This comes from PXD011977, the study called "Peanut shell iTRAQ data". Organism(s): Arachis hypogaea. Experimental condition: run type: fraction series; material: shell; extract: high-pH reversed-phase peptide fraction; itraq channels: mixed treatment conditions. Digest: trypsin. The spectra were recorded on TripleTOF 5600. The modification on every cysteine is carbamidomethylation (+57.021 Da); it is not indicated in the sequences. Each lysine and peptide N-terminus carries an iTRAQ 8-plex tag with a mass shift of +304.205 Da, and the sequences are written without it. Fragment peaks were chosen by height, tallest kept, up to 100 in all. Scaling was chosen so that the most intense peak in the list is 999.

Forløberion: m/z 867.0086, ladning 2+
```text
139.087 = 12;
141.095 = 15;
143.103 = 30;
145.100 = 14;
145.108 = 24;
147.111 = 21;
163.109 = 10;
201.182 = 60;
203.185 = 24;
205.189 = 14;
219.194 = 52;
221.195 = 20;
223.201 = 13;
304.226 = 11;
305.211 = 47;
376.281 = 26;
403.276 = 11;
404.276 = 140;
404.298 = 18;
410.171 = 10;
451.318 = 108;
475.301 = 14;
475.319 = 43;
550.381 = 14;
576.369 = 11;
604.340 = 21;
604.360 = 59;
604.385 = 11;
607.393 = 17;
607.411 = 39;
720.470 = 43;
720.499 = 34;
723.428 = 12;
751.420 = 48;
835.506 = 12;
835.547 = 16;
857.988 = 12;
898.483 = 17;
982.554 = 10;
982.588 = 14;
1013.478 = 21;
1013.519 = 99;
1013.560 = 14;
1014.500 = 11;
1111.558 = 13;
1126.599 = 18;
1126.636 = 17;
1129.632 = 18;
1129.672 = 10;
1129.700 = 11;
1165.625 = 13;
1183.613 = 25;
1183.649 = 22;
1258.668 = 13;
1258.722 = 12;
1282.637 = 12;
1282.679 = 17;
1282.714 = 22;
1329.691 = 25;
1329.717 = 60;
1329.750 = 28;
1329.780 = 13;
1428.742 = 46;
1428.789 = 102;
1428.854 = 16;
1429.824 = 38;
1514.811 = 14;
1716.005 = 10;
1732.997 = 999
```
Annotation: 451.32 (y1 +K) | 550.38 (y2 +V) | 607.41 (y3 +G) | 720.50 (y4 +L) | 835.51 (y5 +D) | 982.59 (y6 +F) | 1129.67 (y7 +F) | 1258.72 (y8 +E) | 1329.75 (y9 +A) | 404.28 (b1 +V) | 475.32 (b2 +A) | 604.36 (b3 +E) | 751.42 (b4 +F) | 898.48 (b5 +F) | 1013.52 (b6 +D) | 1126.60 (b7 +L) | 1183.61 (b8 +G) | 1282.71 (b9 +V) | 1165.63 (b8-H2O) | 376.28 (a1) | 576.37 (a3) | 857.99 (prec-H2O²⁺) | 410.17 (FFD internal) | 305.21 (intact tag)
Possible identities: {"VAEFFDLGVK": "almost certain, 99%"}
PTMs: only the fixed ones
Calculated monoisotopic mass: 1732.0021 Da
Explained intensity: 30%
Precursor neutral mass: 1732.003 Da
Residues whose order the peaks leave open: none